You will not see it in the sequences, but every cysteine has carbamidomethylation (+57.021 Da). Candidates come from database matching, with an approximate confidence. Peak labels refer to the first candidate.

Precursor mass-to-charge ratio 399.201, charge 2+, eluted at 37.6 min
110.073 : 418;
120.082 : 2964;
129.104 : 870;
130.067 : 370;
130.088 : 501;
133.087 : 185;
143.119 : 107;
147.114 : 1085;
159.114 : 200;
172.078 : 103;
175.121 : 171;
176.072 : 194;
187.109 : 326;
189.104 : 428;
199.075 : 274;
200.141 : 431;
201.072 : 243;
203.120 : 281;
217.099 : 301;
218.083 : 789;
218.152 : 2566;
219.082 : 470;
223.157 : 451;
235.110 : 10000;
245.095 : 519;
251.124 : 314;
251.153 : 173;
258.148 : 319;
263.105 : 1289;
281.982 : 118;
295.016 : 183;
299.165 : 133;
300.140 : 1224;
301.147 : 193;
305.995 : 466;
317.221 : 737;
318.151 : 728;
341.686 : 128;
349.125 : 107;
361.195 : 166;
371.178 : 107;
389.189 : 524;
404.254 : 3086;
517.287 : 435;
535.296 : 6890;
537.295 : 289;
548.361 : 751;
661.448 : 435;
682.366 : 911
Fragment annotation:
235.110,a2
535.296,y5
404.254,y4
120.082,Imm-F
218.152,y2
263.105,b2
300.140,int(MSV-18)
147.114,y1
682.366,y6
129.104,y1-18
317.221,y3
318.151,int(MSV)
389.189,int(MSVA)
245.095,b2-18
130.088,y1-17
219.082,int(MS)
517.287,y5-18
200.141,y2-18
187.109,int(SV)
258.148,int(SVA)
201.072,int(MS-18)
159.114,int(SV-28)
341.686,y6^2
Top candidate: N(deam)FMSVAK, probability 0.99
Calculated mass: 796.3789 Da
Cleavages seen: 6 of 6
Precursor neutral mass: 796.387 Da
Order not shown by the fragments: none

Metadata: The biological material was derived from Homo sapiens. Peptides were produced with trypsin as the protease. Fragmentation mode: HCD.